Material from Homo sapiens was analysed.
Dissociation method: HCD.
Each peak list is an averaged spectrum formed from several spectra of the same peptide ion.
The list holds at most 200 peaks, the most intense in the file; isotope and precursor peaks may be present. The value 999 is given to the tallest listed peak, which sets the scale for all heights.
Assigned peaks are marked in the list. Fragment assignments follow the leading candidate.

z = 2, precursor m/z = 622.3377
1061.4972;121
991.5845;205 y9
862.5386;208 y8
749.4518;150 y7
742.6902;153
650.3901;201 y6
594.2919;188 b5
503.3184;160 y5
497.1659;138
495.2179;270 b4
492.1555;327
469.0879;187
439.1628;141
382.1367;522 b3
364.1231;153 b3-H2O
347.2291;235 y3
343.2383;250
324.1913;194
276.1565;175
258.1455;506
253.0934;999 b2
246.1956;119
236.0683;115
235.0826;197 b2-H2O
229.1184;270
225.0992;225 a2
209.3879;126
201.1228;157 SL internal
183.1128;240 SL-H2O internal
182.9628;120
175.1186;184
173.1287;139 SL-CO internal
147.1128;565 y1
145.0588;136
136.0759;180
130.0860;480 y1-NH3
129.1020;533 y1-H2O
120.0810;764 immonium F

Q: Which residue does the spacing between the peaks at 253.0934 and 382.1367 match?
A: Subtraction gives 129.0433, which matches the residue mass of glutamate (E) (129.0426).

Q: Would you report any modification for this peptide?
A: No reportable modification.

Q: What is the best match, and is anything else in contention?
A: DHELVFGVSLK
How sure: 99%

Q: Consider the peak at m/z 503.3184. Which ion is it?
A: The signal at m/z 503.3184 is annotated y5: the last 5 residues (GVSLK), charge 1+.

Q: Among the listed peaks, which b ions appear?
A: b2, b3, b4 and b5.

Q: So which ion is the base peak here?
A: The m/z 253.0934 peak is b2, meaning the first 2 residues (DH), charge 1+.